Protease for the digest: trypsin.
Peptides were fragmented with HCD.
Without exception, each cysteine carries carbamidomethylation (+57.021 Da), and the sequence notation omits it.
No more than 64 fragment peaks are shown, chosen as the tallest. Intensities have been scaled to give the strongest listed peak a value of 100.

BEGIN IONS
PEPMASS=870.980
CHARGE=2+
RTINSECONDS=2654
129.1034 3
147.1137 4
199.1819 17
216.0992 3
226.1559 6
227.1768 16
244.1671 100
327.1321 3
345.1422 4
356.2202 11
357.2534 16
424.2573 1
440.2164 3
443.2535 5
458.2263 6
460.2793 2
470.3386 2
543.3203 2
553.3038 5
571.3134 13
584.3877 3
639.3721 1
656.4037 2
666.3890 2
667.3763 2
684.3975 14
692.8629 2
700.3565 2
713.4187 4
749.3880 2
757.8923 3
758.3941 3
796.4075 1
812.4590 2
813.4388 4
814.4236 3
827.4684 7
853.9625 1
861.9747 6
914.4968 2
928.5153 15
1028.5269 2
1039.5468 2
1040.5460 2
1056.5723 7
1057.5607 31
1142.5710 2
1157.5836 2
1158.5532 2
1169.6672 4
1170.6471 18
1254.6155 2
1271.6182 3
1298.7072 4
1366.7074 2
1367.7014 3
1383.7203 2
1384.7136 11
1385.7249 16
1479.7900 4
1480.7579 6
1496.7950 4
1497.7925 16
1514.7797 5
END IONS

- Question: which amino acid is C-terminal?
  The residue is lysine (K).

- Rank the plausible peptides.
  LIESQIQ(deam)TNENLIPK
Confidence: 99%

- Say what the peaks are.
  244.17	y2
1057.56	y9
1170.65	y10
199.18	a2
357.25	y3
227.18	b2
1497.79	b13
1385.72	y12
928.52	y8
684.40	b6
571.31	b5
1384.71	b12
356.22	b3
827.47	y7
861.97	p-H2O^2
1480.76	b13-NH3
226.16	y2-H2O
458.23	internal IESQ
1514.78	y13
443.25	b4
553.30	b5-H2O
1298.71	y11
345.14	internal ESQ
813.44	b7
147.11	y1
1479.79	b13-H2O
713.42	y6
758.39	y13^2 13C
757.89	y13^2
327.13	internal ESQ-H2O
129.10	y1-H2O
216.10	internal SQ
1271.62	b11
584.39	y5
666.39	b6-H2O
914.50	b8
1040.55	y9-NH3
656.40	a6
749.39	y13-NH3^2
1366.71	b12-H2O
1039.55	y9-H2O
667.38	b6-NH3
470.34	y4
543.32	a5
1157.58	b10
1028.53	b9
796.41	b7-NH3

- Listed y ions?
  y1, y2, y3, y4, y5, y6, y7, y8, y9, y10, y11, y12 and y13.